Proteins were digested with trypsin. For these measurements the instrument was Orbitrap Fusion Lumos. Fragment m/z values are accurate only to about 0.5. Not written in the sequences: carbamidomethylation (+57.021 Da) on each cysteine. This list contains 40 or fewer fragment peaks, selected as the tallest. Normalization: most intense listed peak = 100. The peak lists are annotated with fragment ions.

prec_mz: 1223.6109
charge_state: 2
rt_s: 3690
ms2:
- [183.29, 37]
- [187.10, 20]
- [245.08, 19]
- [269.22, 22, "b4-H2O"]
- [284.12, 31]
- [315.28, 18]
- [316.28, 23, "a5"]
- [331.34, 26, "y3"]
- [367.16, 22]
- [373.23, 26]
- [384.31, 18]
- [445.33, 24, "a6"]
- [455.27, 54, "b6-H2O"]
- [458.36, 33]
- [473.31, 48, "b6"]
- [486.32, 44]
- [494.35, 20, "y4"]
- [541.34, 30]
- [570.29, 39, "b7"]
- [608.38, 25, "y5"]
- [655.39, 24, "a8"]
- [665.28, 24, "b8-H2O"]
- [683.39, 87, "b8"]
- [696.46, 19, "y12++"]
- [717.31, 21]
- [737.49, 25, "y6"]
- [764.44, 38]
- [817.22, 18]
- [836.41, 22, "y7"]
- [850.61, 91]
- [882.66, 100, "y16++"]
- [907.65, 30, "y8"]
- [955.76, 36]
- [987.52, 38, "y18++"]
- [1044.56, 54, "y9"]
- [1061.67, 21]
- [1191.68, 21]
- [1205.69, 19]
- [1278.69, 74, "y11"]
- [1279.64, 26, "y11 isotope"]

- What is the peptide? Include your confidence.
  GASAGEPIPM[+15.9949]AGIPHHAVENYLAK (0.99)

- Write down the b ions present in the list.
  b6, b7 and b8.